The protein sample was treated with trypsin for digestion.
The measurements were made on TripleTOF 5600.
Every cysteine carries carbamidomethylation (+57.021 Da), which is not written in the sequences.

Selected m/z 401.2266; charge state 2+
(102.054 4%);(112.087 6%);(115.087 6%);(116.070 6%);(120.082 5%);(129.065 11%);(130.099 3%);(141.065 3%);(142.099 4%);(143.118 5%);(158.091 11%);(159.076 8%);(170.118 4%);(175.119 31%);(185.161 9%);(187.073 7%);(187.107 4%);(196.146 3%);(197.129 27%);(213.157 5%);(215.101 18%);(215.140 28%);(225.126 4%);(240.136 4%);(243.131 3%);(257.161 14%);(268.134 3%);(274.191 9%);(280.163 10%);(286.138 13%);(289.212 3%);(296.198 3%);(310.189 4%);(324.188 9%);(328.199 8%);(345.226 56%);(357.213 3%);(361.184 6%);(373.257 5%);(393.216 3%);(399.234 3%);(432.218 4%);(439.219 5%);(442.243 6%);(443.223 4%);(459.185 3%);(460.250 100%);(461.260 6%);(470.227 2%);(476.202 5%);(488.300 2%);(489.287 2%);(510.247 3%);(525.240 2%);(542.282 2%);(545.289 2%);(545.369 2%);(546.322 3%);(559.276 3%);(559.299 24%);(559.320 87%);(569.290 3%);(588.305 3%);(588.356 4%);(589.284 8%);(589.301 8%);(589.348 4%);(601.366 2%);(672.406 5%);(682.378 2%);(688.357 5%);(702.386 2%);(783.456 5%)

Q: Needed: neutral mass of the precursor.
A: A neutral mass of 800.439 Da follows from (m/z − 1.00728) × 2.

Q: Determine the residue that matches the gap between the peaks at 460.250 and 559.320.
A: That is a gap of 99.070, so it matches valine (V) (residue mass 99.068).

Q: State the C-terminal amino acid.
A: It is arginine (R).

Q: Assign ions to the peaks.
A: 102.054 a1 | 112.087 imm. R-17 | 158.091 y1-17 | 159.076 internal DA-28 | 175.119 y1 | 187.073 internal DA | 187.107 internal VD-28 | 213.157 internal IV | 215.101 internal VD | 215.140 a2 | 225.126 b2-18 | 243.131 b2 | 257.161 y2-17 | 274.191 y2 | 280.163 y5^2 | 286.138 internal VDA | 324.188 b3-18 | 328.199 y3-17 | 345.226 y3 | 439.219 b4-18 | 442.243 y4-18 | 443.223 y4-17 | 460.250 y4 | 461.260 y4 13C | 510.247 b5-18 | 542.282 y5-17 | 559.320 y5 | 672.406 y6

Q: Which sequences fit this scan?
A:
* EIVDAVR	90%
* ELVDAVR	10%

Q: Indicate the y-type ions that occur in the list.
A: y1, y2, y3, y4, y5 and y6.

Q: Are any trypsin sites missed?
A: Zero.

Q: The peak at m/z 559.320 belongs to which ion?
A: The peak at m/z 559.320 comes from y5, that is, the last 5 residues (VDAVR), charge 1+.

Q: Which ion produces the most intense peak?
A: m/z 460.250 is labelled y4, which refers to the last 4 residues (DAVR), charge 1+.